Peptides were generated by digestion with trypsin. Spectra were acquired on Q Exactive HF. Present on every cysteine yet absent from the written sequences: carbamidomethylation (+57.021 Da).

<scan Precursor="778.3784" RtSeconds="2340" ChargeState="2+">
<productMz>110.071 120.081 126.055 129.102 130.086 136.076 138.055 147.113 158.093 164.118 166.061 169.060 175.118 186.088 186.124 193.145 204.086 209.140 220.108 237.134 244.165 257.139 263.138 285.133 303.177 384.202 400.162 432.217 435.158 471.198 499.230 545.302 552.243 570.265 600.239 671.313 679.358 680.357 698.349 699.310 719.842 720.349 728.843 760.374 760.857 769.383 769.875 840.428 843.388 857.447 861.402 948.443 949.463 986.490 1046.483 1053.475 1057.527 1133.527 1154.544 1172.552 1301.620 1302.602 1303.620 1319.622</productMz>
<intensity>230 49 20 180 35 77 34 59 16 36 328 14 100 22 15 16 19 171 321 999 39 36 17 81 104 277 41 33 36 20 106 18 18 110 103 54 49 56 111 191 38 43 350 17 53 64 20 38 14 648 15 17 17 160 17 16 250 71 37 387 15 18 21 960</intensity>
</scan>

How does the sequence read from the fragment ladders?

For the precursor at m/z 778.3784 in charge state 2+, the neutral mass is 1554.742 Da.

y series, C-terminal residue first, counted from water plus a proton (19.018):
y1 175.118: +156.100 = R
y2 303.177: +128.059 = Q
y3 432.217: +129.040 = E
y4 545.302: +113.085 = L/I
y ion 857.447: +312.145 = an open gap
y ion 986.490: +129.043 = E
y ion 1057.527: +71.037 = A
y ion 1172.552: +115.025 = D
y ion 1319.622: +147.070 = F
Mass difference, last y ion to MH+: 236.13 = a gap that may be H + V (this step gives no order)

We read the b series from the N-terminus, starting from a proton (1.007):
b2 237.134: +236.127 = a gap that may be H + V (this step gives no order)
b3 384.202: +147.068 = F
b4 499.230: +115.028 = D
b5 570.265: +71.035 = A
b6 699.310: +129.045 = E

Combined: <236.127>FDAE<312.145>LEQR. These steps give only the mass of each gap. Mass does not tell L from I, so L stands for either.

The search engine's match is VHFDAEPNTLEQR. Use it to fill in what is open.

- VH: calculated 236.127, observed 236.127
- PNT: calculated 312.143, observed 312.145
Peptide mass: 1554.743 Da (calculated).

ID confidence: 99%
Ions assigned:
110.071 → H immonium
120.081 → F immonium
158.093 → y1-NH3
175.118 → y1
209.140 → a2
237.134 → b2
257.139 → internal-HF-CO
285.133 → internal-HF
303.177 → y2
384.202 → b3
400.162 → internal-HFD
432.217 → y3
471.198 → internal-HFDA
499.230 → b4
545.302 → y4
570.265 → b5
671.313 → a6
699.310 → b6
719.842 → y12-H2O 2+
720.349 → y12-H2O 2+ isotope
728.843 → y12 2+
840.428 → y7-NH3
857.447 → y7
986.490 → y8
1057.527 → y9
1154.544 → y10-H2O
1172.552 → y10
1301.620 → y11-H2O
1302.602 → y11-NH3
1319.622 → y11